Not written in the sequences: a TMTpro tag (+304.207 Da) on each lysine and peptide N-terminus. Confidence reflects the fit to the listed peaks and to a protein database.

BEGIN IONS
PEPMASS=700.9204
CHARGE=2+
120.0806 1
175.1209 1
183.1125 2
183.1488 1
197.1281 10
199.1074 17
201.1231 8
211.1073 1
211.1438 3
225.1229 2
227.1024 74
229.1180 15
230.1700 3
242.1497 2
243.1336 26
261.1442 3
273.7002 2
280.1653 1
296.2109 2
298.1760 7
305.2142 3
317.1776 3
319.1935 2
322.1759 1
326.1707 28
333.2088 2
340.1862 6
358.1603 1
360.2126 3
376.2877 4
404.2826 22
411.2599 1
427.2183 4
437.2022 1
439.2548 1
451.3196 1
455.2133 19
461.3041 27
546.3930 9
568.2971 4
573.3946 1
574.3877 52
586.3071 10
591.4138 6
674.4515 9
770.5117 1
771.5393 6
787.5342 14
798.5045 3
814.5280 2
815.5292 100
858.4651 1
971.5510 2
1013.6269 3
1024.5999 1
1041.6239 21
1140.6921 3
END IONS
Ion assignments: 261.1442 is y2 | 360.2126 is y3 | 586.3071 is y5 | 404.2826 is b1 | 461.3041 is b2 | 574.3877 is b3 | 815.5292 is b5 | 1041.6239 is b7 | 1140.6921 is b8 | 243.1336 is y2-H2O | 568.2971 is y5-H2O | 798.5045 is b5-NH3 | 1024.5999 is b7-NH3 | 376.2877 is a1 | 546.3930 is a3 | 787.5342 is a5 | 1013.6269 is a7 | 183.1488 is internal LP-CO | 199.1074 is internal PE-CO | 201.1231 is internal EV-CO | 211.1073 is internal EV-H2O | 211.1438 is internal LP | 227.1024 is internal PE | 229.1180 is internal EV | 242.1497 is internal IQ | 322.1759 is internal LPE-H2O | 326.1707 is internal PEV | 340.1862 is internal LPE | 358.1603 is internal EVE | 439.2548 is internal LPEV | 455.2133 is internal PEVE | 305.2142 is whole tag
Leading candidate: VGIQLPEVEL (firm)
Mods: only the fixed ones | Theoretical neutral mass: 1399.8247 Da | Error: +1.1 ppm | Matched intensity: 87% | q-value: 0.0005 | Protein's organism: Mus musculus | Precursor neutral mass: 1399.826 Da | Residues whose order the peaks leave open: Q4-L5, P6-E7, E9-L10

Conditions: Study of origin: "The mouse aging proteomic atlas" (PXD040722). The sample under study is from Mus musculus. Sample conditions: strain: C57BL/6J; genotype: wild type; mixed in run: ages 6, 15, 24 and 30 months. enzyme=trypsin. Instrument | Orbitrap Fusion Lumos.